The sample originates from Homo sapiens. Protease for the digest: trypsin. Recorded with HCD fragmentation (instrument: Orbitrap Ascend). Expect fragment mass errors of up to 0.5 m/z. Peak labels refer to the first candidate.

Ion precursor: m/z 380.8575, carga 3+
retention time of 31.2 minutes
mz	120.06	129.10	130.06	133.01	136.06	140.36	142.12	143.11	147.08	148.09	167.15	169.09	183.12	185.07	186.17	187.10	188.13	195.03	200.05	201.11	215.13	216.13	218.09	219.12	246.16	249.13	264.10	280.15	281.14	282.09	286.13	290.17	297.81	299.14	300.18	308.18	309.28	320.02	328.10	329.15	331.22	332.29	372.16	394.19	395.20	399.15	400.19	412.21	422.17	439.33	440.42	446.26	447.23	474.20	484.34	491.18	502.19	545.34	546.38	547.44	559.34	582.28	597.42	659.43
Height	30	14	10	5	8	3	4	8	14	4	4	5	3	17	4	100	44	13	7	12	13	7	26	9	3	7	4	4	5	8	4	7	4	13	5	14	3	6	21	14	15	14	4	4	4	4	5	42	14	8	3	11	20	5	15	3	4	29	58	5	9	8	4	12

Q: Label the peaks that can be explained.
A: y3 at 412.21; imm F at 120.06; y1 at 185.07; b4 at 422.17; b3 at 308.18; b2 at 195.03; y2 at 299.14; y4 at 559.34; y2-NH3 at 282.09; b5 at 582.28; b3-H2O at 290.17; y2-H2O at 281.14; y8++ at 502.19

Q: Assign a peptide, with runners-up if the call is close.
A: HGINC(cam)FINR(+10) (99%)